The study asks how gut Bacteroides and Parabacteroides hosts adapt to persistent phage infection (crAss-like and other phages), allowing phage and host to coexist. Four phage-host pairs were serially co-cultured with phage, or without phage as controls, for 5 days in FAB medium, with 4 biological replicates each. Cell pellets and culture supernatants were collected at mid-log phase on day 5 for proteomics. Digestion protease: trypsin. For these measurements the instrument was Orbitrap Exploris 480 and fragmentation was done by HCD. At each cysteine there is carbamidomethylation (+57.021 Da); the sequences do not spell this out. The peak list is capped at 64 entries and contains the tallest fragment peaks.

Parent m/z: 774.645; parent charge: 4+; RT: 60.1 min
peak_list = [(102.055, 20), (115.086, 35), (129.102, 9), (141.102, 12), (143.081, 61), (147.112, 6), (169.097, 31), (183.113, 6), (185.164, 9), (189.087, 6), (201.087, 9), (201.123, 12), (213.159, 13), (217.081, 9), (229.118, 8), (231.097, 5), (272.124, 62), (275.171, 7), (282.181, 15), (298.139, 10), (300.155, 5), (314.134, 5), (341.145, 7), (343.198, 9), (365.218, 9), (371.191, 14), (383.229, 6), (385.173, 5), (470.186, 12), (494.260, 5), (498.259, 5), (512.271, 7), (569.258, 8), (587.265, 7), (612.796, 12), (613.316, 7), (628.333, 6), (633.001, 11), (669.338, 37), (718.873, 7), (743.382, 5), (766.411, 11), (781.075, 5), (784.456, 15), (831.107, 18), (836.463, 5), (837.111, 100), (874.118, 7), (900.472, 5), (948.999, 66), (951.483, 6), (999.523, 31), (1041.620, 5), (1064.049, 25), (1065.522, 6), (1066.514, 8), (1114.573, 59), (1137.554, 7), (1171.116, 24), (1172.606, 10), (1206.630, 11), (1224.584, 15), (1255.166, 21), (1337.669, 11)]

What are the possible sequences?
AAEVSEPALTETPAEEATKEEKPVEAIQK
Reliability: 99%

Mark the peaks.
102.055: immonium E, 115.086: a2, 129.102: y1-H2O, 141.102: int(PA-CO), 143.081: b2, 147.112: y1, 169.097: int(PA), 189.087: int(SE-CO), 201.087: int(AE), 201.123: int(EV-CO), 217.081: int(SE), 229.118: int(EV), 231.097: int(TE), 272.124: b3, 275.171: y2, 282.181: int(PAL), 298.139: int(EPA), 300.155: int(AEV), 314.134: int(SEP), 343.198: a4, 371.191: b4, 383.229: int(PALT), 385.173: int(SEPA), 512.271: int(PALTE), 569.258: b6-H2O, 587.265: b6, 613.316: int(PALTET), 633.001: y17 3+, 743.382: y20 3+, 781.075: y21 3+, 784.456: y7, 837.111: y23 3+, 900.472: y16 2+, 948.999: y17 2+, 951.483: b10-H2O, 999.523: y18 2+, 1064.049: y19 2+, 1114.573: y20 2+, 1171.116: y21 2+, 1206.630: y22 2+, 1255.166: y23 2+
Probably co-isolated: LVLSADDKEFVGTR (2+, m/z 775.41): 213.159: b2, 836.463: y7, 1066.514: y9, 1137.554: y10, 1224.584: y11, 1337.669: y12